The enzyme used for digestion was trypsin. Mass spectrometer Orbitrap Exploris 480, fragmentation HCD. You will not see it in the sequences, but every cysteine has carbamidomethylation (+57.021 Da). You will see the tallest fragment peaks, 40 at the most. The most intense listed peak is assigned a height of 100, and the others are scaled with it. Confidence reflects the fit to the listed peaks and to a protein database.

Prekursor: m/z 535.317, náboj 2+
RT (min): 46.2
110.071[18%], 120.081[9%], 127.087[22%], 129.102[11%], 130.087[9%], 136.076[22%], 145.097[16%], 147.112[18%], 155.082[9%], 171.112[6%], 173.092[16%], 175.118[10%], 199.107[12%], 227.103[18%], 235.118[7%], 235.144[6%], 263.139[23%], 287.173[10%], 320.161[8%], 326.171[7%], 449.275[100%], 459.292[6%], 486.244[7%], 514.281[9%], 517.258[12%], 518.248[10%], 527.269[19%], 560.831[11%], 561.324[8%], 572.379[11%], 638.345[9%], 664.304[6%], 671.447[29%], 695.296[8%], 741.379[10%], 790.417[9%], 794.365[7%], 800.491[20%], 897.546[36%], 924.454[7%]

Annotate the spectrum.
147.112: y1 +K | 459.292: y4 +QAL | 572.379: y5 +L | 671.447: y6 +V | 800.491: y7 +E | 897.546: y8 +P | 449.275: y8^2+ | 173.092: b2 +AT | 129.102: y1-H2O | 130.087: y1-NH3 | 155.082: b2-H2O | 145.097: a2 | 171.112: int TP-CO | 199.107: int TP | 227.103: int PE | 326.171: int PEV

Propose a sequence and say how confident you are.
ATPEVLQALK
Chance of being right: 99%
Other contenders: nothing close

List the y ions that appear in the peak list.
y1, y4, y5, y6, y7 and y8.

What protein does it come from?
Arylsulfatase A (ARSA, P15289), residues 448 to 457.

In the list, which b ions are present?
b2.

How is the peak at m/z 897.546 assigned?
Peak m/z 897.546 -> y8: the last 8 residues (PEVLQALK), charge 1+.